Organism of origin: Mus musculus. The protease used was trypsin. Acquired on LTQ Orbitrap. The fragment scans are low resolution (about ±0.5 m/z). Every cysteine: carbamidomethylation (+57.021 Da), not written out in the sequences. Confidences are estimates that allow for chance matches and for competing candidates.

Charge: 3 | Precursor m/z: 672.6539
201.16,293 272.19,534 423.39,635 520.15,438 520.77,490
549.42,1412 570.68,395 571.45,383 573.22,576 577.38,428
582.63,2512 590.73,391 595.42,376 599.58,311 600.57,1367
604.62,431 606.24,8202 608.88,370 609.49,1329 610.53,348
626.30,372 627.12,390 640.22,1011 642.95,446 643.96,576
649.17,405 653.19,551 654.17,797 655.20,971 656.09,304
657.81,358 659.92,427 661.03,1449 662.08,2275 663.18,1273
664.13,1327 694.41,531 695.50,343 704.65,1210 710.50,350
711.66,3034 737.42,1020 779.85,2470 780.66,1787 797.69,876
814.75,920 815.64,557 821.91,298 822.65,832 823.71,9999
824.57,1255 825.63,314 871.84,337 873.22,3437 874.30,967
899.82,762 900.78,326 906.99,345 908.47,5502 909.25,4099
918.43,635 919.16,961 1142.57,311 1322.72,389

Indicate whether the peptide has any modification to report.
Yes, it carries a heavy SILAC label on R17.

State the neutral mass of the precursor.
It is 2014.940 Da, since (m/z − 1.00728) × 3 gives that value.

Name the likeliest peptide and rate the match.
- SLAVSHVCQCHQGELER[Label:13C(6)]	0.99

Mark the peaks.
  201.16 b2
  272.19 b3
  423.39 y3
  549.42 y13 3+
  577.38 b6-H2O
  582.63 y14 3+
  595.42 b6
  606.24 y15 3+
  609.49 y5
  610.53 y5 isotope
  640.22 b11 2+
  662.08 y10 2+
  694.41 b7
  704.65 b12 2+
  711.66 y11 2+
  737.42 y6
  779.85 y12 2+
  797.69 b14 2+
  814.75 y13-H2O 2+ or y13-NH3 2+
  823.71 y13 2+
  873.22 y14 2+
  908.47 y15 2+
  918.43 b16 2+
  1142.57 b10
  1322.72 y10

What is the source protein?
Golgb1 protein (Golgb1, B2RWW2), residues 673 to 689.